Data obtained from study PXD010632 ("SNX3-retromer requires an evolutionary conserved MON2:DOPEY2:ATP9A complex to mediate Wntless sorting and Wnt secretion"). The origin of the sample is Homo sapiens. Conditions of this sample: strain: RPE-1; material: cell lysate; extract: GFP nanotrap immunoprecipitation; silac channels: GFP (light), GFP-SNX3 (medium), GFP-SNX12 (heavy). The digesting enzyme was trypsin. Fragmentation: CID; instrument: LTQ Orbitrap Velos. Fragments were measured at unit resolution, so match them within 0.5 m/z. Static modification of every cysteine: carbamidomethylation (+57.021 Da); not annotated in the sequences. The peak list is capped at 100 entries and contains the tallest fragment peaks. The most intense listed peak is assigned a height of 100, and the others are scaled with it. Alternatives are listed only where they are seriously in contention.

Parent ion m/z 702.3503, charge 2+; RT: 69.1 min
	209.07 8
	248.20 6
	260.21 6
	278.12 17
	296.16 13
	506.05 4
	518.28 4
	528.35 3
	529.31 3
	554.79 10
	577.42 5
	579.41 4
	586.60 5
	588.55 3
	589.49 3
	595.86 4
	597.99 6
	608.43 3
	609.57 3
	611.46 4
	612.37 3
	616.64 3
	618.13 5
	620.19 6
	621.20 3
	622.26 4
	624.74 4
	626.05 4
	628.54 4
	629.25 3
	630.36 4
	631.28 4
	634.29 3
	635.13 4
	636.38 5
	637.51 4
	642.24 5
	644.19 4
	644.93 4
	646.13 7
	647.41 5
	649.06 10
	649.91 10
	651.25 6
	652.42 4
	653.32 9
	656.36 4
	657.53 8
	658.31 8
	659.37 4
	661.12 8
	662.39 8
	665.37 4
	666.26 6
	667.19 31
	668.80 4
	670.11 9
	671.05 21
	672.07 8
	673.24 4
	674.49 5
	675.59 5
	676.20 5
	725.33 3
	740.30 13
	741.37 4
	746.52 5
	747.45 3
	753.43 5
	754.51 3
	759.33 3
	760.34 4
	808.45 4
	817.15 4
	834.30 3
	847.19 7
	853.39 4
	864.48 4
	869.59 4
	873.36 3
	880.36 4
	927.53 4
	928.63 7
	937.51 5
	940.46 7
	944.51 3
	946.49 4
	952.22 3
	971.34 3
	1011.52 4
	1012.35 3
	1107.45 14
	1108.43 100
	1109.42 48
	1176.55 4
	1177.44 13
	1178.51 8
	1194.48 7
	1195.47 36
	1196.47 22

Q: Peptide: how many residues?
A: A total of 13 residues.

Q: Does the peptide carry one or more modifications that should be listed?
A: Yes, it has a heavy SILAC label on R13.

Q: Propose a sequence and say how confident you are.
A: AHSPASLSFASYR(+10)
Certainty: 99%
Not ruled out: nothing close

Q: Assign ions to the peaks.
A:
mz,ion
209.07,b2
278.12,b3-H2O
296.16,b3
554.79,y10^2+
653.32,y5
667.19,y12^2+
740.30,y6
741.37,y6 M+1
853.39,y7
880.36,b9-H2O
940.46,y8
1011.52,y9
1108.43,y10
1109.42,y10 M+1
1195.47,y11
1196.47,y11 M+1